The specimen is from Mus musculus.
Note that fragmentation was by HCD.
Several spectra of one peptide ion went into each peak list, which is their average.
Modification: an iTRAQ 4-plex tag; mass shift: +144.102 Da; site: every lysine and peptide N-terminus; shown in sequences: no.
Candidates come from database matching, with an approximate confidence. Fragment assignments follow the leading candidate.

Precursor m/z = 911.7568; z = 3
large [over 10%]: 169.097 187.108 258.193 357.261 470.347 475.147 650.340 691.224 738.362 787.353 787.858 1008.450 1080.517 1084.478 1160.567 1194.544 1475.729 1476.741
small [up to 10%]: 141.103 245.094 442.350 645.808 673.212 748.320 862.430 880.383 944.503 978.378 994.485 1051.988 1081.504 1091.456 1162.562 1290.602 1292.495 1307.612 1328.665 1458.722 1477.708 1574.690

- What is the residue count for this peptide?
  Its length is 23 residues.

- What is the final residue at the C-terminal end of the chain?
  Alanine, symbol A.

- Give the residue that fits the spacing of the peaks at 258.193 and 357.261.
  Taking the difference yields 99.068, in agreement with valine (V), residue mass 99.068.

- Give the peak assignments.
  187.108 (y2), 748.320 (y6), 978.378 (y8), 1091.456 (y9), 1292.495 (y11), 787.353 (y14^2+), 258.193 (b1), 357.261 (b2), 470.347 (b3), 944.503 (b7), 1160.567 (b9), 1328.665 (b11), 169.097 (y2-H2O), 650.340 (y6-H3PO4), 880.383 (y8-H3PO4), 1080.517 (y10-H3PO4), 1194.544 (y11-H3PO4), 1307.612 (y12-H3PO4), 1475.729 (y14-H3PO4), 738.362 (y14-H3PO4^2+), 442.350 (a3), 245.094 (int. PM[Oxidation]), 475.147 (int. PM[Oxidation]DD), 691.224 (int. PM[Oxidation]DDSE), 787.858 (y14^2+ M+1), 1081.504 (y10-H3PO4 M+1), 1476.741 (y14-H3PO4 M+1)

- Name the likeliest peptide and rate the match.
  1) LVLPM[Oxidation]DDSEPALNSLDDTRHS[Phospho]PA | 95%
2) LVLPM[Oxidation]DDSEPALNSLDDT[Phospho]RHSPA | 5%

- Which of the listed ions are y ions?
  y2, y6, y8, y9, y11 and y14.